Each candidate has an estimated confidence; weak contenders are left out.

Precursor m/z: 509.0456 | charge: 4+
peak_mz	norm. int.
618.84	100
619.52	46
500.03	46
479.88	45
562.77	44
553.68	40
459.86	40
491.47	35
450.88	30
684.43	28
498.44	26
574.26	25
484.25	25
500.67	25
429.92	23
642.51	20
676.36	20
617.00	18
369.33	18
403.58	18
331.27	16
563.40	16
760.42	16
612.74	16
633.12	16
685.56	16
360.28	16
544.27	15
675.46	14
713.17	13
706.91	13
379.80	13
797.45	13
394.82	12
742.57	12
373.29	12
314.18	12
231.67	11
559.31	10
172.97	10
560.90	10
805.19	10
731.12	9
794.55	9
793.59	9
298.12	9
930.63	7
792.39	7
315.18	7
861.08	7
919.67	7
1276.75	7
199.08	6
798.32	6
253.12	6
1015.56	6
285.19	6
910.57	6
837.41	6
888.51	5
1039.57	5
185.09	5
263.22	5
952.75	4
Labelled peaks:
- 563.40: y5
- 562.77: y10^2
- 618.84: y11^2
- 675.46: y12^2
- 450.88: y12^3
- 612.74: y16^3
- 199.08: b2
- 298.12: b3
- 684.43: b6
- 797.45: b7
- 910.57: b8
- 1039.57: b9
- 731.12: y13-H2O^2
- 560.90: b10-H2O^2
- 685.56: b6+i
- 798.32: b7+i
Proposed peptides:
- TPVQEEIIEVK[Label:13C(6)15N(2)]VPAVHTK[Label:13C(6)15N(2)] 80%
Measured neutral mass: 2032.153 Da

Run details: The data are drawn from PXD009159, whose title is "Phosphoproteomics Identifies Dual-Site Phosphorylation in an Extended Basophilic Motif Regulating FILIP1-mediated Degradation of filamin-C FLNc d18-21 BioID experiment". Organism(s): Mus musculus. Sample details: strain: C2; material: myotubes; treatment: electrical pulse stimulation 4 h; time: differentiation day 4; extract: streptavidin pull-down of biotinylated proteins; mixed conditions: BirA* control, BirA*-FLNc d18-21 with biotin, BirA*-FLNc d18-21 without biotin. Protein cleavage by trypsin. Instrument used: LTQ Orbitrap Elite. Expect fragment mass errors of up to 0.5 m/z.